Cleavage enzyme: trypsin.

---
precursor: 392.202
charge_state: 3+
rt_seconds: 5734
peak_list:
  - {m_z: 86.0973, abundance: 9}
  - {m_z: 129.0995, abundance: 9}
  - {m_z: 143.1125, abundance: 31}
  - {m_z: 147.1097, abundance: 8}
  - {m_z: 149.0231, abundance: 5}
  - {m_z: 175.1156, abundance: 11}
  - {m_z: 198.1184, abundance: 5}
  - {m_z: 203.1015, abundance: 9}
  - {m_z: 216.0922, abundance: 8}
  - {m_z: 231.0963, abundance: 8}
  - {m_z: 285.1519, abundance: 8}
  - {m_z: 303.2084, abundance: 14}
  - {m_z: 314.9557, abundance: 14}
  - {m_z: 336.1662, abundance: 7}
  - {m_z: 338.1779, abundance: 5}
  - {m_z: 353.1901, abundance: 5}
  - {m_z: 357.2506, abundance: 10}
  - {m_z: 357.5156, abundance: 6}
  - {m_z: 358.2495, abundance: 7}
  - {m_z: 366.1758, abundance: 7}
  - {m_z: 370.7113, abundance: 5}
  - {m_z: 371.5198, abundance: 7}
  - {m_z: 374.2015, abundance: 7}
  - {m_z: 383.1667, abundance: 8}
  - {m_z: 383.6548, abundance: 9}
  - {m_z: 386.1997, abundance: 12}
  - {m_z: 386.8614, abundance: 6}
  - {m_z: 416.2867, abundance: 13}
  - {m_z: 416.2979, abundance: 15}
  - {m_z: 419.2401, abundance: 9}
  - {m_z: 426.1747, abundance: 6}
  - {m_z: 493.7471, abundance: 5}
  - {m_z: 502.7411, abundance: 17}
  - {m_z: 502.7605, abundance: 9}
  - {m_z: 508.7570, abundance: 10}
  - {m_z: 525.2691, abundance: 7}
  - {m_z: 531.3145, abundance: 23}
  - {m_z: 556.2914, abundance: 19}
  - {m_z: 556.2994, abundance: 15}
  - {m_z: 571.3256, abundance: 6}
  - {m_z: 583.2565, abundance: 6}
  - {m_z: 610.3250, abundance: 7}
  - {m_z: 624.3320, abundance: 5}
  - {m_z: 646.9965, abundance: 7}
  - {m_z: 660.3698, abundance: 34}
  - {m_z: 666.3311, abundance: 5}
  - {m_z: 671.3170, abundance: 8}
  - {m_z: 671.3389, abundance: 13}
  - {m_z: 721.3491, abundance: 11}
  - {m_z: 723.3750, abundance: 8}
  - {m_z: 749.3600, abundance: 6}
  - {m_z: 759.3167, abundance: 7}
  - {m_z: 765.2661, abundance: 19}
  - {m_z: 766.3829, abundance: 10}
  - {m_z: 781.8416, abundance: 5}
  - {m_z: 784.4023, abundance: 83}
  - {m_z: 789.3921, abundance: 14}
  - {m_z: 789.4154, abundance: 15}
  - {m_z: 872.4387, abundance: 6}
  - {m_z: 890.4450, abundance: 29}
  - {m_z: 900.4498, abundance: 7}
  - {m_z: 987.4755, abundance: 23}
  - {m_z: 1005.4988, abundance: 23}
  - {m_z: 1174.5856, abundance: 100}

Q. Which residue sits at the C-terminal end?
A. R = arginine.

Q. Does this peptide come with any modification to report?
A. Yes. On the peptide: carbamidomethylation on the N-terminus.

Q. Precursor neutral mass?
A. It is 1173.584 Da, since (m/z − 1.00728) × 3 gives that value.

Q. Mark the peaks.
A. 86.0973 = imm(L/I) | 175.1156 = y1 | 285.1519 = b2 | 303.2084 = y2 | 386.1997 = b3 | 416.2979 = y3 | 493.7471 = y8-H2O++ | 502.7605 = y8++ | 531.3145 = y4 | 660.3698 = y5 | 759.3167 = b6 | 789.4154 = y6 | 872.4387 = y7-H2O | 890.4450 = y7 | 987.4755 = y8-NH3

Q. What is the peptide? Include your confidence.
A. [Carbamidomethyl]-INTEEDIKR
Match probability: 85%
Next best: something else (confidence 15%)

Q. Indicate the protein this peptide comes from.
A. Ribonucleoside-diphosphate reductase subunit alpha (nrdA, P55982, Helicobacter pylori), residues 507 to 515.

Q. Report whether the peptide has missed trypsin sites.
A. Missed cleavage count: 1; located after K8.

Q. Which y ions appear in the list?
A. y1, y2, y3, y4, y5, y6, y7 and y8.